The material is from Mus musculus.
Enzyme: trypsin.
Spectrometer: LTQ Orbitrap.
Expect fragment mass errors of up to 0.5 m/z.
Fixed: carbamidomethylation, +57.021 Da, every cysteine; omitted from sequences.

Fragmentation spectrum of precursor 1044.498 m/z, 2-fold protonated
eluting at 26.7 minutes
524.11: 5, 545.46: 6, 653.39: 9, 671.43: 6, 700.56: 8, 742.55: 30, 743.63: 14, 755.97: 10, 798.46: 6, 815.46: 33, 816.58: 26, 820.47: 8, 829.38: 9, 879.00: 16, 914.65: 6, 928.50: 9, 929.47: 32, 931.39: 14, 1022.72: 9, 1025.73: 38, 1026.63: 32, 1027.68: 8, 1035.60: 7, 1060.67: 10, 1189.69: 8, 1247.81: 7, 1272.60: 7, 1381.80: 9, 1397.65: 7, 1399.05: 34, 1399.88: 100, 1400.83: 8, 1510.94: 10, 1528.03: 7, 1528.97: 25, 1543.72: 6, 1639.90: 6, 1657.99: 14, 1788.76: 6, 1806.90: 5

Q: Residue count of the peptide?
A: Residues: 18.

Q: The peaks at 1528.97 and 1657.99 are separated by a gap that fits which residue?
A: The difference is 129.02, which corresponds to glutamate (E), residue mass 129.04.

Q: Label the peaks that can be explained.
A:
y_4: 545.46
b_6-H2O: 671.43
y_12^2+: 700.56
y_13-H2O^2+: 755.97
y_7-H2O: 798.46
y_14-H2O^2+: 820.47
y_14^2+: 829.38
y_15^2+: 879.00
y_8-NH3: 914.65
y_16^2+: 929.47
y_8: 931.39
prec-H2O^2+: 1035.60
y_9: 1060.67
y_10: 1189.69
b_11: 1272.60
y_12-H2O: 1381.80
y_12: 1399.88
y_12 isotope: 1400.83
y_13-H2O: 1510.94
y_13: 1528.97
b_14: 1543.72
y_14-H2O: 1639.90
y_14: 1657.99
b_16-H2O: 1788.76
b_16: 1806.90

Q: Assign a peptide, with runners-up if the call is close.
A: TETVEEPLEEDEAAK[+6.0201]EEK[+6.0201] - 99%

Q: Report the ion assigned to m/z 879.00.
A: Ion: y_15^2+. m/z: 879.00. Corresponds to the last 15 residues (VEEPLEEDEAAKEEK), charge 2+.